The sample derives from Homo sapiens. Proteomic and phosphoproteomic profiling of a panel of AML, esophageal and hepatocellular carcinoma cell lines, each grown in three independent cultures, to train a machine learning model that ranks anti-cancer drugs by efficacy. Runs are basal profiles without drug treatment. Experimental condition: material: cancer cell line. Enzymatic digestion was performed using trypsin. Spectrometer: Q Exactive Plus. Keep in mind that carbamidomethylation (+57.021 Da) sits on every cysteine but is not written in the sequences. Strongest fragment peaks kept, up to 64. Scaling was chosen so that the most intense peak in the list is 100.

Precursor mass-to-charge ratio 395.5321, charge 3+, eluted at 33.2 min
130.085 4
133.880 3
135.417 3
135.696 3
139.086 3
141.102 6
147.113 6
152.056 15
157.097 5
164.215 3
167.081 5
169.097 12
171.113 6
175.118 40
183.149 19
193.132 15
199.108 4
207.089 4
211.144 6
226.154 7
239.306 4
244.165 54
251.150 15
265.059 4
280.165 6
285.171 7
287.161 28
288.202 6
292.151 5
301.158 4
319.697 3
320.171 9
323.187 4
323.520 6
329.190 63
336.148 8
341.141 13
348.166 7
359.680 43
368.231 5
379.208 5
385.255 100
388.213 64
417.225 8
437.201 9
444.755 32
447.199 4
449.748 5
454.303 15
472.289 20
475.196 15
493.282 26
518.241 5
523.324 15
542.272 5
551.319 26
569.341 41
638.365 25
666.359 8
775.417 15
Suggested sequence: TPLHS[Phospho]PSPIR
Confidence in the match: 0.99
Calculated mass: 1183.5751 Da | Intensity explained: 51% | Bonds covered: 8 of 9 | Protein match: BAG family molecular chaperone regulator 3 (BAG3, O95817) | Protein positions: 285-294 | Taxon: Homo sapiens | Order not fixed by the main ion series: H4-S5
Explained peaks:
  385.26 y3
  388.21 y7-H3PO4(2+)
  569.34 y5
  175.12 y1
  444.76 y8-H3PO4(2+)
  493.28 y9-H3PO4(2+)
  638.37 y6-H3PO4
  472.29 y4
  183.15 int(PL-CO)
  251.15 int(LH)
  193.13 y3(2+)
  775.42 y7-H3PO4
  437.20 y7(2+)
  285.17 y5(2+)
  171.11 a2
  211.14 int(PL)
  288.20 y2
  542.27 y9(2+)
  368.23 y3-NH3
  265.06 int(S[Phospho]P)
  199.11 b2